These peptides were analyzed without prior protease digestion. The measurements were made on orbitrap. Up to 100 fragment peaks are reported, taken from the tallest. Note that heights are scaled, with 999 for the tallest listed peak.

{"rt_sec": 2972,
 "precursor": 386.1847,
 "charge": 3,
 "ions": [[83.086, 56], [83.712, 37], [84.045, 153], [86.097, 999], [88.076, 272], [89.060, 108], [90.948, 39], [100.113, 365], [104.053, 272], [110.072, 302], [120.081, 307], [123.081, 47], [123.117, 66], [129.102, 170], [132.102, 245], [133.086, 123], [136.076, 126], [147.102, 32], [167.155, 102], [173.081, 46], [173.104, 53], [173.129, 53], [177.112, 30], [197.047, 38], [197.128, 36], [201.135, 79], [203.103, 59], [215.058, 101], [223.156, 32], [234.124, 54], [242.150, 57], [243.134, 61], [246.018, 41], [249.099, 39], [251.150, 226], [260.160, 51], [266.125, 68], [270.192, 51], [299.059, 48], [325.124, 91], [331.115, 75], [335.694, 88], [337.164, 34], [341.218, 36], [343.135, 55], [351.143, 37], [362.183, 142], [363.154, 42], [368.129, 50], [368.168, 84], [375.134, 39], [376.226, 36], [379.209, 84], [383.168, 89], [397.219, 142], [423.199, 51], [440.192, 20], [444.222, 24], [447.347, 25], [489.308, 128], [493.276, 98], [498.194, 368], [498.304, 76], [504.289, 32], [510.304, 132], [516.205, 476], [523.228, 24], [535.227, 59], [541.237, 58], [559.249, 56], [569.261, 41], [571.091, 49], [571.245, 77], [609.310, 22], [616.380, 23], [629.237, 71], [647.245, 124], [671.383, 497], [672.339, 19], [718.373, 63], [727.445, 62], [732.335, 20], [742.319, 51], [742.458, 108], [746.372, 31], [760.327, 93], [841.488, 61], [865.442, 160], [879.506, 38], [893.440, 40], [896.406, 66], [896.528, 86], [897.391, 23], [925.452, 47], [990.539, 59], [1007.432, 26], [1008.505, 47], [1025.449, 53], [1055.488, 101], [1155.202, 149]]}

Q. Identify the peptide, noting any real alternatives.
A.
* ERDDMIHQL - 99%

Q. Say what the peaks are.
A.
imm. E-H2O 84.045
imm. L/I 86.097
imm. M 104.053
imm. H 110.072
y1 132.102
y2-H2O 242.150
y2-NH3 243.134
y2 260.160
y3-H2O 379.209
b3-H2O 383.168
y3 397.219
b7-H2O++ 440.192
y4-NH3 493.276
b4-H2O 498.194
y4 510.304
b4 516.205
b5-H2O 629.237
b5 647.245
a6 732.335
b6-H2O 742.319
b6 760.327
b7 897.391
b8-H2O 1007.432
b8 1025.449

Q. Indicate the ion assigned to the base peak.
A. m/z 86.097, ion imm. L/I, the immonium ion of leucine or isoleucine.

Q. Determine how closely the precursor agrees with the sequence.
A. Error in ppm: -1.7 (calculated m/z 386.1854).

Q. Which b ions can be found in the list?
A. b4, b5, b6, b7 and b8.

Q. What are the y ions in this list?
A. y1, y2, y3 and y4.